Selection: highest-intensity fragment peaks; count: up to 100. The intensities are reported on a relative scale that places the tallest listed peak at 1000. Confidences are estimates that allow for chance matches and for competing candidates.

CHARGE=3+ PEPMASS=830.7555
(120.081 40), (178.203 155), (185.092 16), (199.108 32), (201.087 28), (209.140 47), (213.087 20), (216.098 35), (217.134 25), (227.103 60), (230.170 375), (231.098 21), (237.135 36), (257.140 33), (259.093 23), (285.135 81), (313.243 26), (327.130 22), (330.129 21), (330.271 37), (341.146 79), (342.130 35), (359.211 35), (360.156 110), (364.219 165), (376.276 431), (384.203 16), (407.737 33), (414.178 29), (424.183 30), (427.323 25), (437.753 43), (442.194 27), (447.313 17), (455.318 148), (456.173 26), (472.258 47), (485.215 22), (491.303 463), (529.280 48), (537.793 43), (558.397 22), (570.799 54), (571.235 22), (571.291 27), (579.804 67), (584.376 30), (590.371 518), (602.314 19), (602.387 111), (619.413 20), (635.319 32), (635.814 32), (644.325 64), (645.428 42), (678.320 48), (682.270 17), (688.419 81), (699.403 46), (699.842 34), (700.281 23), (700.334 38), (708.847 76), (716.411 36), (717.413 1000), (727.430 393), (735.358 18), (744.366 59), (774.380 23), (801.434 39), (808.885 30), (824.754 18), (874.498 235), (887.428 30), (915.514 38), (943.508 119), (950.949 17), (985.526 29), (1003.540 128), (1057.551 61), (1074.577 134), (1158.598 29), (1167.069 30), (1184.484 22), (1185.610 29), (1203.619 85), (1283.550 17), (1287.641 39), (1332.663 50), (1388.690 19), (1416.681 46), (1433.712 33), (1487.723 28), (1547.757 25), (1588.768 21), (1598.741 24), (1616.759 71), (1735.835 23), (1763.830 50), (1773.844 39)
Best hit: [TMT6plex]-KPFDPENTEEAEFHVDK[TMT6plex] (moderate); else K[TMT6plex]PFDPENTEEAEFHVDK[TMT6plex] (very low)
From protein: Alpha-1-antitrypsin 1-2 (Serpina1b, P22599); Observed mass: 2489.245 Da
Peaks accounted for (first sequence): 376.276 = y(1) | 491.303 = y(2) | 590.371 = y(3) | 727.430 = y(4) | 364.219 = y(4)^2+ | 874.498 = y(5) | 437.753 = y(5)^2+ | 1003.540 = y(6) | 1074.577 = y(7) | 537.793 = y(7)^2+ | 1203.619 = y(8) | 602.314 = y(8)^2+ | 1332.663 = y(9) | 1433.712 = y(10) | 1547.757 = y(11) | 774.380 = y(11)^2+ | 1773.844 = y(13) | 887.428 = y(13)^2+ | 455.318 = b(2) | 602.387 = b(3) | 717.413 = b(4) | 359.211 = b(4)^2+ | 407.737 = b(5)^2+ | 943.508 = b(6) | 472.258 = b(6)^2+ | 1057.551 = b(7) | 529.280 = b(7)^2+ | 1158.598 = b(8) | 579.804 = b(8)^2+ | 1287.641 = b(9) | 644.325 = b(9)^2+ | 1416.681 = b(10) | 708.847 = b(10)^2+ | 1487.723 = b(11) | 744.366 = b(11)^2+ | 1616.759 = b(12) | 808.885 = b(12)^2+ | 1763.830 = b(13) | 950.949 = b(14)^2+ | 985.526 = y(6)-18 | 1185.610 = y(8)-18 | 584.376 = b(3)-18 | 699.403 = b(4)-18 | 570.799 = b(8)-18^2+ | 571.291 = b(8)-17^2+ | 635.319 = b(9)-18^2+ | 635.814 = b(9)-17^2+ | 699.842 = b(10)-18^2+ | 700.334 = b(10)-17^2+ | 735.358 = b(11)-18^2+ | 1598.741 = b(12)-18 | 330.271 = a(1) | 427.323 = a(2) | 915.514 = a(6) | 1388.690 = a(10) | 1588.768 = a(12) | 1735.835 = a(13) | 824.754 = prec-18^3+ | 185.092 = DP-28 internal | 199.108 = PE-28 internal | 201.087 = EA internal | 209.140 = HV-28 internal | 213.087 = DP internal | 216.098 = NT internal | 227.103 = PE internal | 231.098 = TE internal | 237.135 = HV internal | 257.140 = FH-28 internal | 259.093 = EE internal | 285.135 = FH internal | 330.129 = EEA internal | 341.146 = PEN internal | 342.130 = DPE internal | 360.156 = PFD internal | 384.203 = FHV internal | 414.178 = EFH internal | 442.194 = PENT internal | 456.173 = DPEN internal | 485.215 = AEFH internal | 571.235 = PENTE internal | 700.281 = PENTEE internal | 120.081 = immonium F | 230.170 = tag ion

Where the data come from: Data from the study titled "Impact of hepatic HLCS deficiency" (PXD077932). Sampled organism(s): Mus musculus. Recorded for this sample: run type: fraction series; material: liver; genotype: Hlcs floxed; time: 24 h fasted; tmt mix: eGFP-injected control and iCre-injected Hlcs liver knockout; fraction: 19. The protein sample was treated with trypsin for digestion. Instrument used: Orbitrap Fusion Lumos. Fragmentation used: HCD.